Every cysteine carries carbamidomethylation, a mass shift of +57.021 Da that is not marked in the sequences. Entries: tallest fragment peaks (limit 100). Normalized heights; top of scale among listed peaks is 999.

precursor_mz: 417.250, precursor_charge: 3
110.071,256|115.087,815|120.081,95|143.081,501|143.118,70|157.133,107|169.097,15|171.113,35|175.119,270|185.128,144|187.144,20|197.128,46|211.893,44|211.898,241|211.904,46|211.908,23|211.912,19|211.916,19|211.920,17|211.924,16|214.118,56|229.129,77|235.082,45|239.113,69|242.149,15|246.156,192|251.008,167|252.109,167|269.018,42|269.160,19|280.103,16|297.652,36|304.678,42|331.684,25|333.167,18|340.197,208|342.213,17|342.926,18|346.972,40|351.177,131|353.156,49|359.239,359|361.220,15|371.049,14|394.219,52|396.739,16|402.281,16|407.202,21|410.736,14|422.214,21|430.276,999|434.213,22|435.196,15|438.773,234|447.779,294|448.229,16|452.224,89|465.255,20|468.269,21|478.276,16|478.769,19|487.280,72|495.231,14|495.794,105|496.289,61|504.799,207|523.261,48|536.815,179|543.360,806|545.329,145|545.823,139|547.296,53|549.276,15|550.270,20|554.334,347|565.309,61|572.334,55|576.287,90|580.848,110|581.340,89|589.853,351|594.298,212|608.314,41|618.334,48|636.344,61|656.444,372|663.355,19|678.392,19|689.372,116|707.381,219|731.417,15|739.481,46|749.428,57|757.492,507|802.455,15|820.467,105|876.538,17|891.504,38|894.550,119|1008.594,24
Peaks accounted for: 110.071 -> immonium H; 115.087 -> a2; 143.081 -> b2; 143.118 -> internal-AV-CO; 157.133 -> internal-LA-CO; 171.113 -> internal-AV; 175.119 -> y1; 185.128 -> internal-LA; 214.118 -> internal-VN; 229.129 -> y2-NH3; 239.113 -> internal-HT; 242.149 -> b3; 246.156 -> y2; 252.109 -> internal-NH; 297.652 -> b6(2+); 342.213 -> y3-NH3; 351.177 -> internal-VNH; 353.156 -> internal-NHT; 359.239 -> y3; 410.736 -> b8(2+); 422.214 -> internal-AVNH; 430.276 -> y4; 438.773 -> y8-H2O(2+); 447.779 -> y8(2+); 452.224 -> internal-VNHT; 495.794 -> y9-H2O(2+); 496.289 -> y9-NH3(2+); 504.799 -> y9(2+); 543.360 -> y5; 545.329 -> y10-H2O(2+); 545.823 -> y10-NH3(2+); 554.334 -> y10(2+); 576.287 -> b6-H2O; 580.848 -> y11-H2O(2+); 581.340 -> y11-NH3(2+); 589.853 -> y11(2+); 594.298 -> b6; 656.444 -> y6; 689.372 -> b7-H2O; 707.381 -> b7; 739.481 -> y7-H2O; 757.492 -> y7; 802.455 -> b8-H2O; 820.467 -> b8; 876.538 -> y8-H2O; 891.504 -> b9; 894.550 -> y8; 1008.594 -> y9
Proposed peptides:
1) AAVNHTILALAR [99%]
Matched intensity: 80%
Cleavages seen: 11 of 11
Source protein: Homeobox-containing protein 1 (HMBOX1, Q6NT76)
Neutral mass: 1248.728 Da
Order not shown by the fragments: none

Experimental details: Material from Homo sapiens was analysed. Recorded for this sample: strain: U2OS; material: cells; extract: SUMO-modified peptides enriched; method: Q Exactive HF, fractionated; fraction: fraction 6. Fragmentation was done with HCD.